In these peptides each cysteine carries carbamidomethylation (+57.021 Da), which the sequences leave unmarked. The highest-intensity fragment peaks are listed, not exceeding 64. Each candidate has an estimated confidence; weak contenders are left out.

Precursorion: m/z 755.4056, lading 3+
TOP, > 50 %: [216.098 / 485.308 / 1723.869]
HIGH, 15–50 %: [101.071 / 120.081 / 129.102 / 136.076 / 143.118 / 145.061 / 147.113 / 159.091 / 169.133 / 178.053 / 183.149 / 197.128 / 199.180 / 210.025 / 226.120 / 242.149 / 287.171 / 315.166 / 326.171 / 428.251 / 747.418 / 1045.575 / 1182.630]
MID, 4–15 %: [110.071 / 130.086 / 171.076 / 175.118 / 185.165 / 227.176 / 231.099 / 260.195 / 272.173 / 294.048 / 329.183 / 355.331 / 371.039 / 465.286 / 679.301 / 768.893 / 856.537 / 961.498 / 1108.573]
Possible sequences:
1. SGAVLLPIDSEHNAIFQSLPR [99%]
Calculated mass: 2263.1961 Da
Intensity explained: 53%
Bond coverage: 10 of 20
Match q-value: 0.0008
Annotation:
- 1723.869: y(15)
- 216.098: b(3)
- 315.166: b(4)
- 145.061: b(2)
- 428.251: b(5)
- 120.081: imm(F)
- 747.418: y(6)
- 326.171: internal-PID
- 287.171: a(4)
- 199.180: internal-LL-CO
- 1182.630: y(10)
- 101.071: imm(Q)
- 1045.575: y(9)
- 272.173: y(2)
- 110.071: imm(H)
- 329.183: internal-QSL
- 175.118: y(1)
- 679.301: internal-PIDSEH
- 227.176: internal-LL

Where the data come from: Digestion: trypsin. For these measurements the instrument was Orbitrap Fusion. Charge deconvolution was applied to those fragments whose charge was readable.